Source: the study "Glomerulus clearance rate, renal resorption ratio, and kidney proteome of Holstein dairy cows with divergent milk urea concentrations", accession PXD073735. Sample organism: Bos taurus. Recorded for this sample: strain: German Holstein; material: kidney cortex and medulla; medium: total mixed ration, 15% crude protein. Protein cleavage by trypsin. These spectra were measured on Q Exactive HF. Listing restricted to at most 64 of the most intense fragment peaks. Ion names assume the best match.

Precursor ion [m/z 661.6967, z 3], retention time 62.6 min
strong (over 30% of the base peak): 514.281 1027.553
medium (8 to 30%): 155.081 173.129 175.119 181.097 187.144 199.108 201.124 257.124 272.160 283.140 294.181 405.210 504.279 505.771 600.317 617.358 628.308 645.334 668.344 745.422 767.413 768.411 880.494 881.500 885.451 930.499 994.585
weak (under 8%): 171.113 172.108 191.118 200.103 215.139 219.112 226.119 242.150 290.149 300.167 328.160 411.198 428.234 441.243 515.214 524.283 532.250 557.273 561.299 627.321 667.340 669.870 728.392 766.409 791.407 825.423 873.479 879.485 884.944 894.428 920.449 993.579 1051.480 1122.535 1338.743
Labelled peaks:
  155.081 PG internal
  171.113 GI internal
  173.129 VT-CO internal
  175.119 y1
  181.097 PT-H2O internal
  187.144 TI-CO internal
  191.118 a2
  199.108 PT internal
  201.124 VT internal
  215.139 TI internal
  219.112 b2
  242.150 QL internal
  283.140 PGQ internal
  290.149 b3
  405.210 y3
  411.198 PGQQ internal
  428.234 y7-H2O(2+)
  504.279 y4
  505.771 y9-NH3(2+)
  514.281 y9(2+)
  524.283 PGQQL internal
  532.250 b6
  617.358 y5
  627.321 b7-H2O
  628.308 b7-NH3
  645.334 b7
  669.870 y12(2+)
  728.392 y6-NH3
  745.422 y6
  825.423 b9-H2O
  873.479 y7
  930.499 y8
  1027.553 y9
  1338.743 y12
Proposed sequence: FAAANGIPTIPGQQLVTER, very high, 99%
Molecular formula: C88H143N25O27; Calculated mass: 1982.0585 Da; Matched intensity: 69%; Bonds covered: 12 of 18; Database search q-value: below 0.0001; Measured neutral mass: 1982.068 Da
Likely co-fragmented peptide: GAAGALLVYDITR (2+), giving b3 200.103, b4 257.124, b5 328.160, b6 441.243, y5 667.340, y6 766.409